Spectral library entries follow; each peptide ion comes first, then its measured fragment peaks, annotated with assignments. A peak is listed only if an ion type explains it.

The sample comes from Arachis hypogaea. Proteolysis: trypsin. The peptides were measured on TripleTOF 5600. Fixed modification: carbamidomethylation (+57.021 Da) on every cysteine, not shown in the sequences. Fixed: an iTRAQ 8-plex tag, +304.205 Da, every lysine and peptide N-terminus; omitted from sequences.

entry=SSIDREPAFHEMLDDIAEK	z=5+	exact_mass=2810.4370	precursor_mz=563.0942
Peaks
- 110.069 | 100 (Imm-H)
- 392.239 | 19 (b1)
- 451.325 | 70 (y1)
- 482.253 | 12 (b10+++)
- 580.357 | 18 (y2)
- 651.403 | 14 (y3)
- 683.325 | 15 (b15+++)
- 787.404 | 15 (b11++)
- 863.480 | 13 (b5)
- 992.545 | 14 (b6)
- 1089.591 | 18 (b7)
- 1132.631 | 18 (a8)
- 1160.625 | 37 (b8)
- 1307.682 | 61 (b9)
- 1444.754 | 25 (b10)
- 1573.802 | 40 (b11)
END
Estimated confidence: 99%

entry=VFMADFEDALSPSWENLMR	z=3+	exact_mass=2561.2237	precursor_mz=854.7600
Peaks
- 159.091 | 40 (Imm-W)
- 175.119 | 34 (y1)
- 376.287 | 14 (a1)
- 404.286 | 57 (b1)
- 500.214 | 15 (int(PSWE))
- 551.349 | 54 (b2)
- 654.385 | 23 (a3)
- 682.384 | 24 (b3)
- 753.418 | 32 (b4)
- 868.438 | 31 (b5)
- 935.434 | 25 (y7)
- 1032.501 | 100 (y8)
- 1119.529 | 23 (y9)
- 1259.608 | 19 (b8)
END
Estimated confidence: 90%

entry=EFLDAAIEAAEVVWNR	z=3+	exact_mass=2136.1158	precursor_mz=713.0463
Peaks
- 159.090 | 44 (Imm-W)
- 272.125 | 32 (int(EAA))
- 434.260 | 87 (b1)
- 458.216 | 34 (y3-NH3)
- 475.246 | 56 (y3)
- 574.313 | 25 (y4)
- 581.322 | 60 (b2)
- 694.411 | 35 (b3)
- 802.406 | 33 (y6)
- 809.429 | 54 (b4)
- 873.475 | 44 (y7)
- 944.486 | 16 (y8)
- 951.516 | 100 (b6)
- 1055.535 | 24 (y9-H2O)
- 1064.598 | 18 (b7)
- 1073.531 | 53 (y9)
END
Estimated confidence: 99%

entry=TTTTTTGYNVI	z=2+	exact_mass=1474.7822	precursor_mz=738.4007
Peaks
- 136.074 | 100 (Imm-Y)
- 305.210 | 12 (whole tag)
- 335.132 | 21 (int(GYN))
- 406.263 | 26 (b1)
- 436.184 | 18 (int(TGYN))
- 507.308 | 15 (b2)
- 608.346 | 25 (b3)
- 691.383 | 27 (b4-H2O)
- 709.401 | 22 (b4)
- 792.448 | 14 (b5-H2O)
- 810.445 | 16 (b5)
- 893.480 | 15 (b6-H2O)
- 911.485 | 29 (b6)
- 950.508 | 34 (b7-H2O)
- 968.515 | 83 (b7)
- 1103.580 | 34 (a8)
- 1131.580 | 27 (b8)
- 1217.619 | 11 (a9)
- 1227.622 | 14 (b9-H2O)
- 1245.631 | 38 (b9)
- 1344.719 | 25 (b10)
END
Estimated confidence: 99%